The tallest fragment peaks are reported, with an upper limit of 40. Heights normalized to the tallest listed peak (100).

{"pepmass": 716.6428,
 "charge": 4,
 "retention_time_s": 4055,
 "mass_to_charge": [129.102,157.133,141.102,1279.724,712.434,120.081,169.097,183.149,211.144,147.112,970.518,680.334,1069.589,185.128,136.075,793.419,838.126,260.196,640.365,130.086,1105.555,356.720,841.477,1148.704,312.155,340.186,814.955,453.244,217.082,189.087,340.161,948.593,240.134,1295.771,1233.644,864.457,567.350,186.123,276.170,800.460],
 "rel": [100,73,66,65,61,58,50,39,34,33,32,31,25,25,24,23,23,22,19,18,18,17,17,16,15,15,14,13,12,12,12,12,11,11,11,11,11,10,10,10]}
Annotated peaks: 129.102 = y1-H2O | 120.081 = immonium F | 147.112 = y1 | 680.334 = b7 | 136.075 = immonium Y | 793.419 = b8 | 260.196 = y2 | 130.086 = y1-NH3 | 1148.704 = y9 | 814.955 = y13^2+ | 948.593 = y7 | 1295.771 = y10 | 864.457 = b9
Best hit: GTHVDLGLASANVDFAFSLYK(cam)QLVLK, probability 0.35
Precursor neutral mass: 2862.542 Da

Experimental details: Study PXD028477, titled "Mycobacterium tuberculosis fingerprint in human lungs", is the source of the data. Species in the dataset: Homo sapiens and Mycobacterium tuberculosis H37Rv. Conditions of this sample: material: exhaled breath condensate; extract: total protein, trypsin digest. Protein cleavage by trypsin. Instrument: Q Exactive HF-X.